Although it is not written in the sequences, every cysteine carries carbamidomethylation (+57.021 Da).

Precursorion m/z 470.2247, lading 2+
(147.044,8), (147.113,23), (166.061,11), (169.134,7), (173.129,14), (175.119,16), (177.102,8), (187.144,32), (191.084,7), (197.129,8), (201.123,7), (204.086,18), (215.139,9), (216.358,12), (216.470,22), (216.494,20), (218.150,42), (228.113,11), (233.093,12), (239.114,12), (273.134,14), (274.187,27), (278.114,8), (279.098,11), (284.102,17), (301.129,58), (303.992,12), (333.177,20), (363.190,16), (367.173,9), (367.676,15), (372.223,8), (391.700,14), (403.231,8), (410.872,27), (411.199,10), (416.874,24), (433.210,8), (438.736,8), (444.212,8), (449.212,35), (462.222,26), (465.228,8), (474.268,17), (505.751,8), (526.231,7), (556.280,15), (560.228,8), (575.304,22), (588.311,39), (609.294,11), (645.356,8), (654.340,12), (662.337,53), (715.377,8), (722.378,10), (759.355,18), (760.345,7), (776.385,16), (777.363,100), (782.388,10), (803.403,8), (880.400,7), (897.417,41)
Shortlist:
1. YNSLEDAK - very high
Modifications: none; Formula: C40H62N10O16; Calculated mass: 938.4345 Da; Error: +0.3 ppm; Share of listed intensity explained: 22%; Cleavages seen: 7 of 7; Source protein: Thioredoxin domain-containing protein 5 (TXNDC5, A0A3Q1LUG9); Residues: 111-118; Organism: Bos taurus; Residues whose order the peaks leave open: none
Assigned peaks: {"147.113": "y1", "218.150": "y2", "333.177": "y3", "462.222": "y4", "575.304": "y5", "662.337": "y6", "776.385": "y7", "278.114": "b2", "201.123": "y2-17", "444.212": "y4-18", "759.355": "y7-17"}

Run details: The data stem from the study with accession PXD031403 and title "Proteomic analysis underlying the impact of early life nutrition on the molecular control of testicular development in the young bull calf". Biological source: Bos taurus. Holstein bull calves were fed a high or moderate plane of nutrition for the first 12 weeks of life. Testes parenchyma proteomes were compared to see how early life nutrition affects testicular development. Experimental condition: material: testes parenchyma. For digestion, trypsin was used. Tandem mass spectra were obtained on Q Exactive by means of HCD fragmentation.